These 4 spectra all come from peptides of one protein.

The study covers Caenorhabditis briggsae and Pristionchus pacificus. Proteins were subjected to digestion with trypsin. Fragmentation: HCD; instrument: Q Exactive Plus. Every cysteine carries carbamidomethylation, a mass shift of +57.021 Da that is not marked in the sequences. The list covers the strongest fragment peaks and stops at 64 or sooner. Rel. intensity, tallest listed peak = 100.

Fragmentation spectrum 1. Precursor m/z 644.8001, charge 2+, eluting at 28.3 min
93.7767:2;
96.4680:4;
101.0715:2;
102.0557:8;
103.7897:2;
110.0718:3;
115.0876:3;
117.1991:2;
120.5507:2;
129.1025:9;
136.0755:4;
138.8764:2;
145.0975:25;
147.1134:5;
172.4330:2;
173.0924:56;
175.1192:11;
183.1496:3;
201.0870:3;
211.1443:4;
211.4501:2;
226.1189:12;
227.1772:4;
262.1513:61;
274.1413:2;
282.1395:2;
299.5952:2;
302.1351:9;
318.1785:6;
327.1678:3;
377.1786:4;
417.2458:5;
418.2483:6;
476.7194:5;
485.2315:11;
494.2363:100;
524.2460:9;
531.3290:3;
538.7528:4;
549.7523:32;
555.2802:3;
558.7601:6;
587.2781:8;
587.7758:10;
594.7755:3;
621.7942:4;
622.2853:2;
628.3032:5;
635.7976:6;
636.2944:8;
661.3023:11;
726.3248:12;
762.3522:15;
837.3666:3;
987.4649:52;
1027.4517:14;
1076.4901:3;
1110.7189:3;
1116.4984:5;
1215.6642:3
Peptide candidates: {"TAEPQTHFDSR": 0.99}
Ions assigned:
* 175.1192 = y1
* 262.1513 = y2
* 377.1786 = y3
* 524.2460 = y4
* 661.3023 = y5
* 762.3522 = y6
* 987.4649 = y8
* 494.2363 = y8^2
* 1116.4984 = y9
* 558.7601 = y9^2
* 173.0924 = b2
* 302.1351 = b3
* 1027.4517 = b9
* 485.2315 = y8-H2O^2
* 549.7523 = y9-H2O^2
* 145.0975 = a2
* 274.1413 = a3
* 635.7976 = parent-H2O^2
* 201.0870 = int(AE)
* 226.1189 = int(PQ)
* 327.1678 = int(PQT)
* 726.3248 = int(PQTHFD)
* 101.0715 = imm. Q
* 102.0557 = imm. E
* 110.0718 = imm. H
* 636.2944 = parent-H2O^2 M+1

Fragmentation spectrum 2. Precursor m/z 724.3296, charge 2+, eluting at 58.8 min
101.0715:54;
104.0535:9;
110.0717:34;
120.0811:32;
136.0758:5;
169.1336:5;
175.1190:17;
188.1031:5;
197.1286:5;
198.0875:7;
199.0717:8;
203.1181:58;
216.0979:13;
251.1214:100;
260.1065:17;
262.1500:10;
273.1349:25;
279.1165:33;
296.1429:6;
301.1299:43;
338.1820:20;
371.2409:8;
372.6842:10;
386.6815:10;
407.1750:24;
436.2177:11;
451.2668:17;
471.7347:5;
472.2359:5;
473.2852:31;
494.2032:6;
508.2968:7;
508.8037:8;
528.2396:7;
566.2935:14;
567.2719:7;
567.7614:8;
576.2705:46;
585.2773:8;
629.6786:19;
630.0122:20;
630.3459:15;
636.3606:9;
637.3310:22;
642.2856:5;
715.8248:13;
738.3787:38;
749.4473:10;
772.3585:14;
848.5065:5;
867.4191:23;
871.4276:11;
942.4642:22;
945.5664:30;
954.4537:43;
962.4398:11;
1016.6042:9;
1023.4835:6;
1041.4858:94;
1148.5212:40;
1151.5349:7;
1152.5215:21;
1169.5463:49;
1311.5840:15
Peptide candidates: {"FMQSSETADIYR": 0.99}
Ions assigned:
* 175.1190 = y1
* 338.1820 = y2
* 451.2668 = y3
* 566.2935 = y4
* 637.3310 = y5
* 738.3787 = y6
* 867.4191 = y7
* 954.4537 = y8
* 1041.4858 = y9
* 1169.5463 = y10
* 585.2773 = y10^2
* 279.1165 = b2
* 407.1750 = b3
* 494.2032 = b4
* 1023.4835 = y9-H2O
* 1151.5349 = y10-H2O
* 1152.5215 = y10-NH3
* 576.2705 = y10-H2O^2
* 642.2856 = y11-NH3^2
* 251.1214 = a2
* 188.1031 = int(QS-CO)
* 198.0875 = int(QS-H2O)
* 216.0979 = int(QS)
* 260.1065 = int(MQ)
* 101.0715 = imm. Q
* 104.0535 = imm. M
* 120.0811 = imm. F
* 136.0758 = imm. Y

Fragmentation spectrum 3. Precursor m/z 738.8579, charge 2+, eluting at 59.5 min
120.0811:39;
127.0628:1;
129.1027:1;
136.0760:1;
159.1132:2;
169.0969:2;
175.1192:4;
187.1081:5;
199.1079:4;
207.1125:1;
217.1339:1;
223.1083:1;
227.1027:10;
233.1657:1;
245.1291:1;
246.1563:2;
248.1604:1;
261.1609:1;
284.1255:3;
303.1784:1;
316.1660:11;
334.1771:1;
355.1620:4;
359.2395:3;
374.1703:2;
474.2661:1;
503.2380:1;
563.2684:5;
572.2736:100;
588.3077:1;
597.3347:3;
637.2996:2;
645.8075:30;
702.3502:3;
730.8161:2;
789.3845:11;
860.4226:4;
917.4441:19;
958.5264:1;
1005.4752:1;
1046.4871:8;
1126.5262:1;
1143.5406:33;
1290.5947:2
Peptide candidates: {"VSFPEGASNNDLAR": 0.99}
Ions assigned:
* 175.1192 = y1
* 246.1563 = y2
* 359.2395 = y3
* 474.2661 = y4
* 588.3077 = y5
* 702.3502 = y6
* 789.3845 = y7
* 860.4226 = y8
* 917.4441 = y9
* 1046.4871 = y10
* 1143.5406 = y11
* 572.2736 = y11^2
* 645.8075 = y12^2
* 187.1081 = b2
* 334.1771 = b3
* 563.2684 = y11-H2O^2
* 637.2996 = y12-NH3^2
* 169.0969 = b2-H2O
* 316.1660 = b3-H2O
* 159.1132 = a2
* 199.1079 = int(PE-CO)
* 217.1339 = int(FP-CO)
* 227.1027 = int(PE)
* 245.1291 = int(FP)
* 284.1255 = int(PEG)
* 355.1620 = int(PEGA)
* 374.1703 = int(FPE)
* 120.0811 = imm. F

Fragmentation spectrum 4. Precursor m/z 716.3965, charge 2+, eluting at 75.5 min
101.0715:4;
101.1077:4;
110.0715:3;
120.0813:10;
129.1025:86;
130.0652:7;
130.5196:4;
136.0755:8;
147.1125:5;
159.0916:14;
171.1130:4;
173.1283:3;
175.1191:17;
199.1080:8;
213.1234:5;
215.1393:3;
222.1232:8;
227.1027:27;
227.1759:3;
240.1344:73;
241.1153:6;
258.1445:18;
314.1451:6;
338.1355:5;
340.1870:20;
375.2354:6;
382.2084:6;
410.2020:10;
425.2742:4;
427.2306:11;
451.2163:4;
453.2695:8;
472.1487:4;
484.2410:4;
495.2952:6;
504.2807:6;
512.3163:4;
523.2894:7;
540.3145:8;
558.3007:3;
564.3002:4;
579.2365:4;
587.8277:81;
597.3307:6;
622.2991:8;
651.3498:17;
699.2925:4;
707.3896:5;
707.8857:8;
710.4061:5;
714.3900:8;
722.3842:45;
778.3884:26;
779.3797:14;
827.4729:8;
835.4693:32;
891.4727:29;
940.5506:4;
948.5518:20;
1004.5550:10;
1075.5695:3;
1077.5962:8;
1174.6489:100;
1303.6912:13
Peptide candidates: {"KEPELIAFETVR": 0.99}
Ions assigned:
* 175.1191 = y1
* 375.2354 = y3
* 504.2807 = y4
* 651.3498 = y5
* 722.3842 = y6
* 835.4693 = y7
* 948.5518 = y8
* 1077.5962 = y9
* 1174.6489 = y10
* 587.8277 = y10^2
* 1303.6912 = y11
* 258.1445 = b2
* 484.2410 = b4
* 597.3307 = b5
* 710.4061 = b6
* 240.1344 = b2-H2O
* 241.1153 = b2-NH3
* 101.1077 = a1
* 707.3896 = parent-H2O^2
* 707.8857 = parent-NH3^2
* 199.1080 = int(EP-CO)
* 227.1027 = int(EP)
* 227.1759 = int(LI)
* 340.1870 = int(PEL)
* 453.2695 = int(PELI)
* 120.0813 = imm. F

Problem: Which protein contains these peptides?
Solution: Rpn-3 (WBGene00281597, A0A2A6CCR6, Pristionchus pacificus).

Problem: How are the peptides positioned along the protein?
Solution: KEPELIAFETVR (39-50), VSFPEGASNNDLAR (323-336), FMQSSETADIYR (515-526), TAEPQTHFDSR (527-537).

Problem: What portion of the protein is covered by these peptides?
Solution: Covered: 49 of 590 residues = 8%.